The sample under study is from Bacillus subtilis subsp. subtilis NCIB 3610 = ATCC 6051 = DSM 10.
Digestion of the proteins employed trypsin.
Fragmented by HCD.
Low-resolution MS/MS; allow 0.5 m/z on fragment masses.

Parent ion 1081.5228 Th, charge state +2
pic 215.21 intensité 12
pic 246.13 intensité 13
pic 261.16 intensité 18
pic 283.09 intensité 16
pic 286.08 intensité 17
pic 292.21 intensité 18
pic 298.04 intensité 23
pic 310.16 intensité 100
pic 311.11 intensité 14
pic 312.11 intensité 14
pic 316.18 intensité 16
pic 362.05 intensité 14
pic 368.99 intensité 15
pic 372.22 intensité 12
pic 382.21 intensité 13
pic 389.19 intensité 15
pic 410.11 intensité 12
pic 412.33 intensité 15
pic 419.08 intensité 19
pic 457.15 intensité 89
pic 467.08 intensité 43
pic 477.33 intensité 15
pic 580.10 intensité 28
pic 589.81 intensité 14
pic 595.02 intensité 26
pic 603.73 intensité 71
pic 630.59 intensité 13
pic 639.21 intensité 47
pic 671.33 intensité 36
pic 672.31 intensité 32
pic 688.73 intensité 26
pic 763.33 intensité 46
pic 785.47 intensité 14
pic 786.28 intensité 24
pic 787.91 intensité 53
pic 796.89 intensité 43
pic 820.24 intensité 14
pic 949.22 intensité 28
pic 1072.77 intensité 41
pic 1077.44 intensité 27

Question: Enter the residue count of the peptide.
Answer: Peptide length = 18 residues.

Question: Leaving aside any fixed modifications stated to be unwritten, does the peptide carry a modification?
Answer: No, there is none to report.

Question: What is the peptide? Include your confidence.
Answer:
  RYVNTEGEQEAVDTLFYK: 0.99

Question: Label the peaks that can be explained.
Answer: y2 310.16, y3 457.15, y5 671.33, y6 786.28, b3 419.08, b6 763.33, b7 820.24, b9 1077.44, b10^2+ 603.73, b11^2+ 639.21, b12^2+ 688.73, b14^2+ 796.89, a2 292.21, precursor-H2O^2+ 1072.77

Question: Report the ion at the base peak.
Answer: The ion y2 gives the peak at m/z 310.16; it corresponds to the last 2 residues (YK), charge 1+.

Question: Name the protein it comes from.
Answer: 3-isopropylmalate dehydrogenase (leuB, P05645), residues 148 to 165.